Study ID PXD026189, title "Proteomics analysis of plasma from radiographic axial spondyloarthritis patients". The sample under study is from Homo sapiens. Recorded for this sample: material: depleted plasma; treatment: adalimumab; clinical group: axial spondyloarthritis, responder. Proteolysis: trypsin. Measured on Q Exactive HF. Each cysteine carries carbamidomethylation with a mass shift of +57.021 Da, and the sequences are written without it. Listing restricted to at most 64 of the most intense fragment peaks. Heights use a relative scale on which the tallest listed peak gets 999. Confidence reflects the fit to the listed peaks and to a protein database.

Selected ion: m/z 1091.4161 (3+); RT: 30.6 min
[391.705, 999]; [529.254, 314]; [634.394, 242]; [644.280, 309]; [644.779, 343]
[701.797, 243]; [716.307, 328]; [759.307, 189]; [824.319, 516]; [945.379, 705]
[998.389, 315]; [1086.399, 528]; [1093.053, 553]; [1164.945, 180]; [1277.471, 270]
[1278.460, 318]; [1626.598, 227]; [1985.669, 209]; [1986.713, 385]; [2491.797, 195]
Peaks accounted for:
mz,ion
529.254,y4
391.705,y6^2+
644.280,y10^2+
701.797,y11^2+
759.307,y12^2+
998.389,y16^2+
716.307,b6
945.379,b8
1277.471,b11
1626.598,b14
1985.669,b17
644.779,y10^2+ M+1
Best hit: LRCNGDNDCGDFSDEDDCESEPRPPCR (high)
Mods: only the fixed ones; Formula: C125H190N42O54S4; Calculated monoisotopic mass: 3271.2295 Da; Intensity explained: 60%; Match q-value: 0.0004; Protein: Complement component C9 (C9, P02748); Protein positions: 117-143; Protein's organism: Homo sapiens; Neutral mass: 3271.226 Da; Residues the ladder does not order: L1-D6, N7-D8, C9-D11, F12-D14, C18-E21, P22-R23, P24-R27